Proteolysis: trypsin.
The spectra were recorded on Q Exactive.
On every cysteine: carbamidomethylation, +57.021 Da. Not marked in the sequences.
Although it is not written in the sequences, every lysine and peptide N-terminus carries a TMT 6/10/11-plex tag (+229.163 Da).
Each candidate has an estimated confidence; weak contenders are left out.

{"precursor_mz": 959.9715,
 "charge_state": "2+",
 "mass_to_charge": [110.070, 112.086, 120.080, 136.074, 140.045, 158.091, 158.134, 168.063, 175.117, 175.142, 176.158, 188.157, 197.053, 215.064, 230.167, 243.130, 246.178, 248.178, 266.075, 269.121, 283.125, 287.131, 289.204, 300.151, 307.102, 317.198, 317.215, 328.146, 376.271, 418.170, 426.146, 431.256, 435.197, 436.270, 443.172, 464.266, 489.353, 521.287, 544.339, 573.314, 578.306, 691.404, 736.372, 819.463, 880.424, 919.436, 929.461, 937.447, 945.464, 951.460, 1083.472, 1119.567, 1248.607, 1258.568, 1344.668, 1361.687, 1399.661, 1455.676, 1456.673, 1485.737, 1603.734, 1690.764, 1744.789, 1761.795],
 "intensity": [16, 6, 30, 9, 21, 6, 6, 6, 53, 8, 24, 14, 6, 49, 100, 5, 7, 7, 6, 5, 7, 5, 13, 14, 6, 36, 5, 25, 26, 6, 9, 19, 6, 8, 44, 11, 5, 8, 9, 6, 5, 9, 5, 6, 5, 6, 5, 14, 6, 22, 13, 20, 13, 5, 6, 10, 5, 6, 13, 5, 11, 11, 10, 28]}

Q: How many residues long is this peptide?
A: Its length is 17 residues.

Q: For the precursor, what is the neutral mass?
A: 1917.928 Da. Working: subtract the proton mass 1.00728 from the m/z, then multiply by 2.

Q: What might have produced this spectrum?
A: SFGGGTGSGFSSLLMER
Chance of being right: 99%

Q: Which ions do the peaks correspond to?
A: 112.086 imm(R-NH3); 120.080 imm(F); 158.091 y1-NH3+; 175.117 y1+; 230.167 cleaved tag; 287.131 y2-NH3+; 289.204 a1+; 317.198 b1+; 418.170 y3-NH3+; 435.197 y3+; 436.270 a2+; 464.266 b2+; 521.287 b3+; 578.306 b4+; 736.372 b6+; 880.424 b8+; 919.436 b9-H2O+; 937.447 b9+; 951.460 p-NH3++; 1258.568 b12+; 1455.676 y15+